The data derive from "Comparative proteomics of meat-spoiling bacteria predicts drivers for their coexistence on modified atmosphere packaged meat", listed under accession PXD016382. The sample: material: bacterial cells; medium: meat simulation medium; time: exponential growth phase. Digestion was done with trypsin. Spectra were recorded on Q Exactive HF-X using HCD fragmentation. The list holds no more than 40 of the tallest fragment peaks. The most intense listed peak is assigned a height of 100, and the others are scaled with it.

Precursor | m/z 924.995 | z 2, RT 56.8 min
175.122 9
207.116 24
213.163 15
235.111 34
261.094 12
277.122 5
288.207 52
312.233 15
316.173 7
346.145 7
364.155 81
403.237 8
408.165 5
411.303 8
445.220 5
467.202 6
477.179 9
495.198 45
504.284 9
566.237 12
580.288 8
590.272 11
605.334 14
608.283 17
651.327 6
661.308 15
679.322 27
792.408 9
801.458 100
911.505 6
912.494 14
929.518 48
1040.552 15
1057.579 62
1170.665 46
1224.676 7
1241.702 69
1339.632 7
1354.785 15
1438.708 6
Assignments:
  175.122 y1 +R
  288.207 y2 +L
  403.237 y3 +D
  504.284 y4 +T
  605.334 y5 +T
  801.458 y7 +PV
  929.518 y8 +Q
  1057.579 y9 +Q
  1170.665 y10 +L
  1241.702 y11 +A
  1354.785 y12 +I
  235.111 b2 +SF
  364.155 b3 +E
  495.198 b4 +M
  608.283 b5 +I
  679.322 b6 +A
  792.408 b7 +L
  911.505 y8-H2O
  912.494 y8-NH3
  1040.552 y9-NH3
  1224.676 y11-NH3
  346.145 b3-H2O
  590.272 b5-H2O
  661.308 b6-H2O
  207.116 a2
  467.202 a4
  580.288 a5
  651.327 a6
  261.094 internal EM
  277.122 internal FE
  316.173 internal MIA
  408.165 internal FEM
  445.220 internal EMIA
Proposed peptide: SFEMIALQQPVTTDLR
Probability correct: 0.99
PTMs: none; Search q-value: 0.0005; Precursor neutral mass: 1847.975 Da
Further peaks fit a co-eluting peptide: VLVVVEDTNDFATLSAR [z=2] - b2 213.163, b3 312.233, b4 411.303, y12 1339.632, y13 1438.708